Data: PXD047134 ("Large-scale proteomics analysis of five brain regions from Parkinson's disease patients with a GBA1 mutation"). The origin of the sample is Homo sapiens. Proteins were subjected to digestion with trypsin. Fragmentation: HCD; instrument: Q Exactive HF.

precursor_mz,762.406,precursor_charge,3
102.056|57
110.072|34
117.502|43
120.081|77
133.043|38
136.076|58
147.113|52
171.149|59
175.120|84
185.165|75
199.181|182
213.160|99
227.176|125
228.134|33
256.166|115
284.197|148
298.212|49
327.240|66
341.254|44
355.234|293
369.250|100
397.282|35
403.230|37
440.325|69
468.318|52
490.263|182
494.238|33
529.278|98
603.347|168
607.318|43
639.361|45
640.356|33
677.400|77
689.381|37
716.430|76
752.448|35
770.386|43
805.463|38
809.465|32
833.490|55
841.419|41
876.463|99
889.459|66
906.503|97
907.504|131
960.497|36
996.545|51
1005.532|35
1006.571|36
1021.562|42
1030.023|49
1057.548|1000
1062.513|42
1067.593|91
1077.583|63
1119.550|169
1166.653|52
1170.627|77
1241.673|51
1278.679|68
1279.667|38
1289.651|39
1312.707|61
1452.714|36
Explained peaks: [(175.120, "y1 +R"), (403.230, "y3 +VE"), (490.263, "y4 +S"), (603.347, "y5 +L"), (716.430, "y6 +L"), (876.463, "y7 +C[Carbamidomethyl]"), (1062.513, "y9 +GE"), (1119.550, "y10 +G"), (1289.651, "y12 +AV"), (1452.714, "y13 +Y"), (1030.023, "y19++"), (227.176, "b2 +LL"), (298.212, "b3 +A"), (833.490, "b8"), (996.545, "b9 +Y"), (1067.593, "b10 +A"), (1166.653, "b11 +V"), (889.459, "b17-H2O++"), (199.181, "a2"), (228.134, "internal AVG"), (102.056, "imm(E)"), (110.072, "imm(H)"), (133.043, "imm(C(cam))"), (136.076, "imm(Y)")]
Call: LLALDGHLYAVGGEC[Carbamidomethyl]LLSVER
How sure: 0.99
Modifications: carbamidomethylation on C15
Chemical formula: C101H165N27O31S
Matched intensity: 34%
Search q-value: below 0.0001
Protein match: Kelch repeat and BTB domain-containing protein 11 (KBTBD11, O94819)
Residues the ladder does not order: L4-L8, G13-E14, V19-E20
Another precursor seems to contribute: VVGFHVLGPNAGEVTQGFAAALK/3 at m/z 761.42, with y1 147.113, b3 256.166, b6 639.361, y7 677.400, b7 752.448, y8 805.463, b8 809.465, y9 906.503